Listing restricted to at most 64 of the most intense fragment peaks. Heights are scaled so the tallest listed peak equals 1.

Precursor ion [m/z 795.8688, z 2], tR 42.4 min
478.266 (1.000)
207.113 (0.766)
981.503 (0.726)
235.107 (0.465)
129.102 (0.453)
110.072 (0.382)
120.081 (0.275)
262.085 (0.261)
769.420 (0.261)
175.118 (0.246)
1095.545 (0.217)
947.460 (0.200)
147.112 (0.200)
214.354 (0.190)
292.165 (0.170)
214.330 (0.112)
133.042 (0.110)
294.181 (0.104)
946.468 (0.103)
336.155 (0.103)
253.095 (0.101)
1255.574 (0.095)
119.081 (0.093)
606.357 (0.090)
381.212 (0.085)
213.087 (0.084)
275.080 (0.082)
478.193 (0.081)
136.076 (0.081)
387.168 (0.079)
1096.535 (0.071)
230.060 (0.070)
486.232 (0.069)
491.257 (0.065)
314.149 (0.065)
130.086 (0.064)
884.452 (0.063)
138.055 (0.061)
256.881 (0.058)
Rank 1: SFTC(cam)NPDYKP(ox)AFK
Assignment confidence: favoured, 65%
Runners-up: none close
Fragment ions:
mz,ion
147.112,y1+
294.181,y2+
478.266,y4+
606.357,y5+
769.420,y6+
884.452,y7+
981.503,y8+
491.257,y8++
1095.545,y9+
1255.574,y10+
235.107,b2+
336.155,b3+
129.102,y1-H2O+
130.086,y1-NH3+
207.113,a2+
213.087,internal PD
262.085,internal TC(cam)
275.080,internal C(cam)N
292.165,internal YK
120.081,imm(F)
133.042,imm(C(cam))
136.076,imm(Y)

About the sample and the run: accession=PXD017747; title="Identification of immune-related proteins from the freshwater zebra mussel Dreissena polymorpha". The biological source of the sample is Dreissena polymorpha. Enzyme: trypsin. The experiment used Q Exactive HF as its mass spectrometer.